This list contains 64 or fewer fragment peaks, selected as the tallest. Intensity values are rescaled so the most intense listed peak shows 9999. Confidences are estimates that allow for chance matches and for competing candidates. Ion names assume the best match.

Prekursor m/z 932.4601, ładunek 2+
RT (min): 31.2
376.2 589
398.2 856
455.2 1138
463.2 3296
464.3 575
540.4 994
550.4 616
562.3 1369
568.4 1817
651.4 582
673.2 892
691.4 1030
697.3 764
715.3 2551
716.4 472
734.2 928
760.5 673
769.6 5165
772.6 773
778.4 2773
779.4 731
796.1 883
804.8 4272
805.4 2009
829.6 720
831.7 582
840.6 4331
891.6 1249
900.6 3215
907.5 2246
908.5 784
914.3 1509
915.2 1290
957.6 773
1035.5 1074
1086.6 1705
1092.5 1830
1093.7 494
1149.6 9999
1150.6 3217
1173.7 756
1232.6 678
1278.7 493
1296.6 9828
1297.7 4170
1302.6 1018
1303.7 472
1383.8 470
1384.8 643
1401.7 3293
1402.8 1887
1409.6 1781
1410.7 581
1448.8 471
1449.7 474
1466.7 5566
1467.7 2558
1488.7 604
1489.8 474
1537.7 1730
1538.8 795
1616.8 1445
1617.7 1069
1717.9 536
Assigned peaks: 376.2 y4 | 463.2 y5 | 562.3 y6 | 691.4 y7 | 778.4 y8 | 907.5 y9 | 1035.5 y10 | 1092.5 y11 | 1149.6 y12 | 1296.6 y13 | 1409.6 y14 | 1466.7 y15 | 734.2 y15^2 | 1537.7 y16 | 769.6 y16^2 | 804.8 y17^2 | 840.6 y18^2 | 398.2 b5 | 455.2 b6 | 568.4 b7 | 715.3 b8 | 772.6 b9 | 829.6 b10 | 957.6 b11 | 1086.6 b12 | 1173.7 b13 | 1302.6 b14 | 1401.7 b15 | 1488.7 b16 | 1616.8 b18 | 1717.9 b19 | 1278.7 y13-H2O | 1448.8 y15-H2O | 1449.7 y15-NH3 | 796.1 y17-H2O^2 | 550.4 b7-H2O | 697.3 b8-H2O | 1383.8 b15-H2O | 1384.8 b15-NH3 | 540.4 a7 | 464.3 y5 13C | 716.4 b8 13C | 779.4 y8 13C | 908.5 y9 13C | 1093.7 y11 13C | 1150.6 y12 13C | 1297.7 y13 13C | 1303.7 b14 13C | 1402.8 b15 13C | 1410.7 y14 13C | 1467.7 y15 13C | 1489.8 b16 13C | 1538.8 y16 13C | 1617.7 b18 13C
Top candidate: ALAAAGIM[Oxidation]GGQESEVSGATK
Confidence: firm, 99%
Could also be: n/a
Elemental formula: C76H130N22O30S
Theoretical neutral mass: 1862.9044 Da
Precursor mass error: +0.7 ppm
Intensity explained: 89%
Cleavages seen: 17 of 19
Order not fixed by the main ion series: A1-L2, G17-A18

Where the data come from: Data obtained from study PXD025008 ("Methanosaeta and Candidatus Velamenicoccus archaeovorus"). The enzyme used for digestion was trypsin. Note that the data were acquired on LTQ Orbitrap Velos with CID fragmentation. MS2 resolution: low (0.5 m/z tolerance).